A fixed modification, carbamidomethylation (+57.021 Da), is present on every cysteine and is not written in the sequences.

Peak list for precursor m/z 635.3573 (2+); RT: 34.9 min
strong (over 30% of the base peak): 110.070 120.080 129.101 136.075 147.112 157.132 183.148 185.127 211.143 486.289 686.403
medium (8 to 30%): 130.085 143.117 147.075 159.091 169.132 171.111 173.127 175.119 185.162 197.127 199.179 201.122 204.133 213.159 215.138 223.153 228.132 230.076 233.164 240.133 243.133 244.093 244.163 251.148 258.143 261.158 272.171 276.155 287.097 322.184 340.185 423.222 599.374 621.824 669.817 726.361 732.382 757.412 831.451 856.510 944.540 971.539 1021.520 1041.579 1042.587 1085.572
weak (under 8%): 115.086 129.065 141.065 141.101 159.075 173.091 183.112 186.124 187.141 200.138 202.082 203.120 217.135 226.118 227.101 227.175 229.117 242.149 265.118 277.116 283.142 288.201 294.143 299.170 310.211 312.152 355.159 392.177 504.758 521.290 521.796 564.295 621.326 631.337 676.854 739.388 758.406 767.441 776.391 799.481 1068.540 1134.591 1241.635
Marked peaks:
147.112: y1
276.155: y2
486.289: y4
599.374: y5
686.403: y6
799.481: y7
856.510: y8
971.539: y9
1085.572: y10
185.127: b2
299.170: b3
129.101: y1-H2O
130.085: y1-NH3
258.143: y2-H2O
1068.540: y10-NH3
157.132: a2
287.097: int NDG
340.185: int PIE
Rank 1: AINDGISLPIEK, probability 99%
Calculated mass: 1268.6976 Da
Precursor mass error: +1.9 ppm
Bond coverage: 9 of 11
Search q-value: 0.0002
Likely co-fragmented peptide: LIPLVTAEQVGK [z=2] - y2 204.133, b2 227.175, y6 631.337, y7 732.382, y8 831.451, y9 944.540

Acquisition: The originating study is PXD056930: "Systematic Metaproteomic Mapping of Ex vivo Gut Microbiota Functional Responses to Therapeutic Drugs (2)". The sample: organism: human gut metagenome; material: feces (ex vivo cultured gut microbiota). The proteins had been digested by trypsin. The peptide ions were fragmented by HCD; the mass spectrometer was Orbitrap Exploris 480.